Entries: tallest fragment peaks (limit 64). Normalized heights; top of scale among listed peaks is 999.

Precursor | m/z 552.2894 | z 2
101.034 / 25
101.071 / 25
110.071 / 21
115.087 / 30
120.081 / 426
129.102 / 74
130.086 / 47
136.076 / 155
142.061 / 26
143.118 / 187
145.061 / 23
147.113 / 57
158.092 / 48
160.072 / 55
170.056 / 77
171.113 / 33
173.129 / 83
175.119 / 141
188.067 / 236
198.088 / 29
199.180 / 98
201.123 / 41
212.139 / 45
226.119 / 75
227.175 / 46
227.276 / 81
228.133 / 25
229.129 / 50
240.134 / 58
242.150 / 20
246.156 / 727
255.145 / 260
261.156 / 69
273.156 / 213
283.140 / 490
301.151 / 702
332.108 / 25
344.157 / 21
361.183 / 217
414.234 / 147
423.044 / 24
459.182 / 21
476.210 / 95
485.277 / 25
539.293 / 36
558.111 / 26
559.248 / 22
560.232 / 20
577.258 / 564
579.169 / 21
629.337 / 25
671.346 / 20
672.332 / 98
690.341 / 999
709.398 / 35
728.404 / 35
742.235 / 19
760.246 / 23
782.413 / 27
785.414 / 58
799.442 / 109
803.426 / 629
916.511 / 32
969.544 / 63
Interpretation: (carb)-GSLLLTDDAR
Conf.: 90%
Molecular formula: C45H78N14O18 | Theoretical neutral mass: 1102.5619 Da | Share of listed intensity explained: 73% | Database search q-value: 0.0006 | Observed mass: 1102.564 Da
Fragment assignments:
ion	m/z
y6	690.341
y2	246.156
b3	301.151
y7	803.426
y5	577.258
b3-H2O	283.140
b2	188.067
y3	361.183
a3	273.156
b4	414.234
y1	175.119
y6-H2O	672.332
internal LL-CO	199.180
y4	476.210
internal SL-CO	173.129
b2-H2O	170.056
y7-H2O	785.414
a2	160.072
y2-NH3	229.129
y1-NH3	158.092
internal LL	227.175
internal SL	201.123
y8	916.511
b1	101.034
internal TDD	332.108
y5-H2O	559.248
y3-NH3	344.157
y4-NH3	459.182
y5-NH3	560.232

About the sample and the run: Digestion enzyme: trypsin. Method used for fragmentation: HCD.